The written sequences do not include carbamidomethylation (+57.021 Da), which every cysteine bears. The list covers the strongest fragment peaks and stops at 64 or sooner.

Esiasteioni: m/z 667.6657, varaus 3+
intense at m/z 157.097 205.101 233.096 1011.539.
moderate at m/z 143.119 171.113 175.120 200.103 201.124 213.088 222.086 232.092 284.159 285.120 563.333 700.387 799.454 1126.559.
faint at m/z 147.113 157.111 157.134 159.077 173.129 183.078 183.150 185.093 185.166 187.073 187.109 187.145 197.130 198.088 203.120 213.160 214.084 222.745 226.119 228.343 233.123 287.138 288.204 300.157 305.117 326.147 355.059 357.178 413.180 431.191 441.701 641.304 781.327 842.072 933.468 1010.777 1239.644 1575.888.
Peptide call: TMVSGSAQLDPDVHQFLR
Conf.: near certain
Chemical formula: C86H137N25O28S; Monoisotopic mass: 1999.9786 Da; Explained intensity: 57%; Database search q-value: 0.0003; Protein match: AMP-dependent synthetase/ligase domain-containing protein (SMACR_02381, A0A8S8ZQL4); Position in protein: 418-435; Taxon: Sordaria macrospora; Measured neutral mass: 1999.975 Da; Order not shown by the fragments: T1-M2, V3-Q8, P11-D12, Q15-F16
Fragment ions:
159.08	int. SA
175.12	y1
185.09	int. DP-CO
187.11	int. VS
200.10	int. AQ
205.10	a2
213.09	int. DP
214.08	int. SGS-H2O
232.09	int. SGS
233.10	b2
288.20	y2
357.18	int. QLD
563.33	y4
700.39	y5
799.45	y6
1011.54	y8
1126.56	y9
1239.64	y10

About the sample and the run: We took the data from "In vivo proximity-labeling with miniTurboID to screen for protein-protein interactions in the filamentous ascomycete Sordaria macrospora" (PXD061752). Sample: Sordaria macrospora. The sample: material: mycelium, biotin affinity-enriched proteins; medium: Biomalt maize medium. Peptides were generated by digestion with trypsin. The mass spectrometer used for acquisition was Q Exactive HF. Where isotope peaks gave a fragment's charge, it was converted to its singly charged m/z.